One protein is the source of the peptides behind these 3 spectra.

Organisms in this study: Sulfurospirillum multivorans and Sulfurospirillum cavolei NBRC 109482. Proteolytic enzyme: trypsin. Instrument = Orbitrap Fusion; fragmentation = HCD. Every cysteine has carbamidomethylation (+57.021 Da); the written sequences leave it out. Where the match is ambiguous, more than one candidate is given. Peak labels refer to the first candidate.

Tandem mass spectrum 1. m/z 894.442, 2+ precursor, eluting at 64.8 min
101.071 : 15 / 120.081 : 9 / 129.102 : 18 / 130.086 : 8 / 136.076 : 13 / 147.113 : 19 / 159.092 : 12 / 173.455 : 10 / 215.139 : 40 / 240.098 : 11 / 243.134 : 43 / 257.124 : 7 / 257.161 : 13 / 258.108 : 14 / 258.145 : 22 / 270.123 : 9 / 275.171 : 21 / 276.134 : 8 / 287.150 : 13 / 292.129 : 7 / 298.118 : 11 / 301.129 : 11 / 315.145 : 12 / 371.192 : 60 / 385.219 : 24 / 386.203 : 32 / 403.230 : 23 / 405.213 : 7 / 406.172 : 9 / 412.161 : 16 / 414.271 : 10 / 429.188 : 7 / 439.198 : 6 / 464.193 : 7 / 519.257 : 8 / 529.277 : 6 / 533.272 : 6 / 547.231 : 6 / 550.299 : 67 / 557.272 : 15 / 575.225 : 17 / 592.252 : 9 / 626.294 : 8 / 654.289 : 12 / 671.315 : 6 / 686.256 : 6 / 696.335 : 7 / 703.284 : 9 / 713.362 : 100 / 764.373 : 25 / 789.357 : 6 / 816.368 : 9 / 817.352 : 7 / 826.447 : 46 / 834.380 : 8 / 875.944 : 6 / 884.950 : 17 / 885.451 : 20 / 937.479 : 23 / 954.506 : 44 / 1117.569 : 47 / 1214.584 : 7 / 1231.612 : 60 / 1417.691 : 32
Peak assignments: y1 at 147.11 | y2 at 275.17 | y3 at 403.23 | y4 at 550.30 | y5 at 713.36 | y6 at 826.45 | y7 at 954.51 | y8 at 1117.57 | y9 at 1231.61 | y10 at 1417.69 | b2 at 243.13 | b3 at 371.19 | b4 at 557.27 | b5 at 671.32 | b6 at 834.38 | y1-H2O at 129.10 | y1-NH3 at 130.09 | y2-H2O at 257.16 | y2-NH3 at 258.15 | y3-H2O at 385.22 | y3-NH3 at 386.20 | y4-NH3 at 533.27 | y5-NH3 at 696.34 | y6-NH3++ at 405.21 | y7-NH3 at 937.48 | y9-NH3 at 1214.58 | b5-NH3 at 654.29 | b6-H2O at 816.37 | b6-NH3 at 817.35 | a2 at 215.14 | a4 at 529.28 | int(EQ-H2O) at 240.10 | int(QQ) at 257.12 | int(EQ) at 258.11 | int(FQ) at 276.13 | int(QW-CO) at 287.15 | int(YQ) at 292.13 | int(WN) at 301.13 | int(QW) at 315.15 | int(NYQ) at 406.17 | int(QWN) at 429.19 | int(YFQ) at 439.20 | int(WNY) at 464.19 | int(NYQI) at 519.26 | int(QWNY) at 592.25 | imm(Q) at 101.07 | imm(F) at 120.08 | imm(Y) at 136.08 | imm(W) at 159.09
Possible peptides:
* LEQWNYQIYFQQK (very strong)

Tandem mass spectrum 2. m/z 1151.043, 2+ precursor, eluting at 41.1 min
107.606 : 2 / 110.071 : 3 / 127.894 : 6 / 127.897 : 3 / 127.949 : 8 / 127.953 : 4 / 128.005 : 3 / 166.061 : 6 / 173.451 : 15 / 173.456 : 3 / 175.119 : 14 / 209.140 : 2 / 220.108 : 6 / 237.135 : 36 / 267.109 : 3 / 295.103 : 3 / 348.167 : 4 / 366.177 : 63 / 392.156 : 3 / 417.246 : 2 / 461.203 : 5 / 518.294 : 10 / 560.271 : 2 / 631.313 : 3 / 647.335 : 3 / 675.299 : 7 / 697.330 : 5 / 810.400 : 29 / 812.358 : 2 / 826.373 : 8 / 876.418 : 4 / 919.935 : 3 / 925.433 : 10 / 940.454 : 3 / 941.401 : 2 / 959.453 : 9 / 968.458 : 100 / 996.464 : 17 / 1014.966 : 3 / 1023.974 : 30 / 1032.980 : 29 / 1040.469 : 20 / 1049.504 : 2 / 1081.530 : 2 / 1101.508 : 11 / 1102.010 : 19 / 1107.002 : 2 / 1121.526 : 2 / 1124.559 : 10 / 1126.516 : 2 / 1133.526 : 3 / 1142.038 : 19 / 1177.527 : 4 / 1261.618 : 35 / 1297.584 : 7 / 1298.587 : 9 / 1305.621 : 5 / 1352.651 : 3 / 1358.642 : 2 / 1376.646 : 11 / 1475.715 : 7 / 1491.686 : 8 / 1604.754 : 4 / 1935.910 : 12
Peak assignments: y1 at 175.12 | y3 at 417.25 | y4 at 518.29 | y5 at 647.34 | y6 at 810.40 | y8 at 996.46 | y9 at 1124.56 | y10 at 1261.62 | y10++ at 631.31 | y12 at 1475.72 | y13 at 1604.75 | y14++ at 876.42 | y15++ at 919.94 | y16 at 1935.91 | y16++ at 968.46 | y17++ at 1032.98 | y18++ at 1101.51 | b2 at 237.14 | b3 at 366.18 | b6 at 697.33 | b7 at 826.37 | b8 at 925.43 | b9 at 1040.47 | b10 at 1177.53 | b11 at 1305.62 | b13 at 1491.69 | y16-H2O++ at 959.45 | y17-H2O++ at 1023.97 | b3-H2O at 348.17 | b12-H2O at 1358.64 | a2 at 209.14 | precursor-H2O++ at 1142.04 | int(HE) at 267.11 | int(EPSF) at 461.20 | int(PSFEV) at 560.27 | int(PSFEVD) at 675.30 | imm(H) at 110.07 | y18++ iso1 at 1102.01
Possible peptides:
* VHEPSFEVDHKADYETLER (very strong)

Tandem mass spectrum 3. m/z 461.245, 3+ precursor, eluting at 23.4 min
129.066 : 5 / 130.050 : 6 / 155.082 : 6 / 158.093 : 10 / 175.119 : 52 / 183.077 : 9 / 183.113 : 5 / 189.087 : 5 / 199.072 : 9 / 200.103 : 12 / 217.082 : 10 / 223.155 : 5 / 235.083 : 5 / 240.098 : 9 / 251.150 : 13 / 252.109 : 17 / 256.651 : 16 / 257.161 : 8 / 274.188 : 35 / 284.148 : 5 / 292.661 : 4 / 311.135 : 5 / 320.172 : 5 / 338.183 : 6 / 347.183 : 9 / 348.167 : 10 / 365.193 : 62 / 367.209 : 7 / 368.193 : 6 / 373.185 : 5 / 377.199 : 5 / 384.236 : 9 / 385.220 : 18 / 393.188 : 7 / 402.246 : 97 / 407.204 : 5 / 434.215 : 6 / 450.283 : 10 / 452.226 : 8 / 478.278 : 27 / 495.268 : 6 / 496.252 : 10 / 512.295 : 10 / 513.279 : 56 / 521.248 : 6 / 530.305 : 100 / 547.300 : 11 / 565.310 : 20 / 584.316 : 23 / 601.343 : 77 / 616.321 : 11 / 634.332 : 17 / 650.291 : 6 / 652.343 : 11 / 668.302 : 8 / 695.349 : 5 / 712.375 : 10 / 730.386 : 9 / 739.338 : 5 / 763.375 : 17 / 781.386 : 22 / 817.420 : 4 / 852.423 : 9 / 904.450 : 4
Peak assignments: y1 at 175.12 | y2 at 274.19 | y3 at 402.25 | y4 at 530.31 | y5 at 601.34 | y6 at 730.39 | y7 at 817.42 | y8 at 904.45 | b3 at 365.19 | b4 at 478.28 | b5 at 565.31 | b6 at 652.34 | b7 at 781.39 | b8 at 852.42 | y1-NH3 at 158.09 | y2-NH3 at 257.16 | y3-H2O at 384.24 | y3-NH3 at 385.22 | y4-H2O at 512.30 | y4-NH3 at 513.28 | y5-NH3 at 584.32 | y5-NH3++ at 292.66 | y6-H2O at 712.38 | b3-H2O at 347.18 | b3-NH3 at 348.17 | b5-H2O at 547.30 | b6-H2O at 634.33 | b7-H2O at 763.38 | a4 at 450.28 | int(SE-CO) at 189.09 | int(SE-H2O) at 199.07 | int(AQ) at 200.10 | int(SE) at 217.08 | int(HL-CO) at 223.16 | int(HL) at 251.15 | int(NH) at 252.11 | int(HLS-H2O) at 320.17 | int(HLS) at 338.18 | int(NHLS) at 452.23
Possible peptides:
* LNHLSSEAQQVR (very strong)

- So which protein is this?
  Methyl-accepting chemotaxis protein (SMUL_0810, A0AA86DXJ5, Sulfurospirillum multivorans).

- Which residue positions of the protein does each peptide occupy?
  LEQWNYQIYFQQK (57-69), VHEPSFEVDHKADYETLER (129-147), LNHLSSEAQQVR (355-366).

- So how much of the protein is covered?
  Sequence coverage is 8% (44 of 537 residues).